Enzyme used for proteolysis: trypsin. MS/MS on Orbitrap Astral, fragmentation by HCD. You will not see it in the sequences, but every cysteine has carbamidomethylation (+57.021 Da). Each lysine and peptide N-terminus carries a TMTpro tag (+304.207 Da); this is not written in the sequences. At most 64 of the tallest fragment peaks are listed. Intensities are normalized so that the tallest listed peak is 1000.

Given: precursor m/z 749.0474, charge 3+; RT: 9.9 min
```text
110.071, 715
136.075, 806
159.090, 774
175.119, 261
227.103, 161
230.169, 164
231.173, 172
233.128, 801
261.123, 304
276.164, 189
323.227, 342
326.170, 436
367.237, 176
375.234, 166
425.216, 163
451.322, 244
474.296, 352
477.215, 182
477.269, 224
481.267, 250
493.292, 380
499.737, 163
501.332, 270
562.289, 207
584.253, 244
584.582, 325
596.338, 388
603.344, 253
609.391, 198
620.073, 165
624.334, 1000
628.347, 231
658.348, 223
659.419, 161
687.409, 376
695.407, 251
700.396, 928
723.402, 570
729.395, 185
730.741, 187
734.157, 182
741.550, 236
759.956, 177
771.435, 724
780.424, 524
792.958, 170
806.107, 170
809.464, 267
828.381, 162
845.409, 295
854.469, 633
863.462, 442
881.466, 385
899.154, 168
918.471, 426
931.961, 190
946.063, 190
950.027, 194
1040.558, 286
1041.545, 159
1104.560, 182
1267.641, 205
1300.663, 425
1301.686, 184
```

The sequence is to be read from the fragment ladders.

Neutral mass 2244.120 Da (precursor m/z 749.0474, 3+).

y fragments, read from the C-terminus, starting with one water and one proton (19.018):
y1 175.119: +156.101 = R
y2 276.164: +101.045 = T
y3 375.234: +99.070 = V
y5 603.344: +228.110 = a gap, perhaps D + L/I, or E + V, or M + P
y6 700.396: +97.052 = P
y7 771.435: +71.039 = A
y8 918.471: +147.036 = M(+15.99)
y9 1104.560: +186.089 = W
MH+ exceeds the last y ion by 1140.57, corresponding to a stretch of undetermined residues

b ladder from the N-terminus, baseline proton = 1.007:
b2 493.292: +492.285 = a gap, perhaps G + M, or S + T, after taking off the terminal +304.21
b3 624.334: +131.042 = M
b4 723.402: +99.068 = V
b5 780.424: +57.022 = G
b6 881.466: +101.042 = T

From b 881.466, y 1104.560 and the neutral mass: 260.11 = a gap, perhaps L/I + M(+15.99), or P + Y

That gives [492.285 Da]MVGT[260.11 Da]WM(+15.99)AP[228.110 Da]VTR; these steps do not settle the rest.

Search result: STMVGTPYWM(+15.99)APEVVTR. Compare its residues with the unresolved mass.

(+304.21)-ST weighs 492.287, for the gap of 492.285.
PY weighs 260.116, for the gap of 260.11.
EV weighs 228.111, for the gap of 228.110.
Total: 2244.124 Da calculated, 2244.120 Da from the precursor.

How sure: 0.99
Peak labels: Y immonium 136.08, W immonium 159.09, y1 175.12, internal PE 227.10, internal PY-CO 233.13, internal PY 261.12, y2 276.16, internal PEV 326.17, y3 375.23, b2 493.29, a3 596.34, y5 603.34, b3 624.33, a4 695.41, y6 700.40, b4 723.40, y7 771.44, b5 780.42, y8-CH4SO 854.47, b6-H2O 863.46, b6 881.47, y8 918.47, y9 1104.56, y11-CH4SO 1300.66